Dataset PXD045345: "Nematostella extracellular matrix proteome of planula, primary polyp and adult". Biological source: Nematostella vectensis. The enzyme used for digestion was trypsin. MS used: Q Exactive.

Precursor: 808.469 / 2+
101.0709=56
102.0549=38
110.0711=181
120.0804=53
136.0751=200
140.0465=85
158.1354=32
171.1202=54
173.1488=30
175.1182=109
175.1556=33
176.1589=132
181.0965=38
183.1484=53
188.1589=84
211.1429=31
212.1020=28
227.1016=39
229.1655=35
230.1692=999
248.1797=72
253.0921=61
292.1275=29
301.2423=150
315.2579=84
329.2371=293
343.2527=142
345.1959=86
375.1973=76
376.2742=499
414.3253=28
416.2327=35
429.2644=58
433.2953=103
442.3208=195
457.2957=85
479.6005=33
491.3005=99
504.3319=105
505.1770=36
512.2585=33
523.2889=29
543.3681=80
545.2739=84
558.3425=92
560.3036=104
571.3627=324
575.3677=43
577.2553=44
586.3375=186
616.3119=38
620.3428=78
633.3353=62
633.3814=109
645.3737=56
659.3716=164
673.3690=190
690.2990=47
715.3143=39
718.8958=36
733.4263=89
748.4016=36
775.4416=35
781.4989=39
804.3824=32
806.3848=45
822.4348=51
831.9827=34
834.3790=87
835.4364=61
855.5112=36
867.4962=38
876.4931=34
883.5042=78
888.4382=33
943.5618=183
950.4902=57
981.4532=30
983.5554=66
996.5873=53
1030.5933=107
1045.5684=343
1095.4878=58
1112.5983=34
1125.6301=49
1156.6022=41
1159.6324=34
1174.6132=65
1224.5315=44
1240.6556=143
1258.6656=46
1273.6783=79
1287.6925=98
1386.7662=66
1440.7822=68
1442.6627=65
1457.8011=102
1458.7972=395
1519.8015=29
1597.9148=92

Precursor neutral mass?
1614.923 Da, where the mass equals 2 times (m/z − 1.00728).

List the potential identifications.
[TMT6plex]-VLEPLSDEAGK[TMT6plex] 0.98

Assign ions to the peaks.
- immonium E, 102.0549
- whole tag, 230.1692
- a(1), 301.2423
- b(1), 329.2371
- y(1), 376.2742
- a(2), 414.3253
- y(2), 433.2953
- b(2), 442.3208
- y(3), 504.3319
- y(8)^2, 523.2889
- a(3), 543.3681
- b(3), 571.3627
- y(5), 748.4016
- b(5), 781.4989
- y(6), 835.4364
- b(7), 983.5554
- y(8), 1045.5684
- b(8), 1112.5983
- y(9)-18, 1156.6022
- y(9), 1174.6132
- b(10), 1240.6556
- y(10), 1287.6925
Likely co-fragmented peptide: [TMT6plex]-LNESPILEDK[TMT6plex] (2+), giving b(2) 457.2957, y(2) 491.3005, b(3) 586.3375, y(3) 620.3428, b(4) 673.3690, y(4) 733.4263, b(6) 883.5042, y(6) 943.5618, b(7) 996.5873, y(7) 1030.5933, b(8) 1125.6301, y(8) 1159.6324, y(9) 1273.6783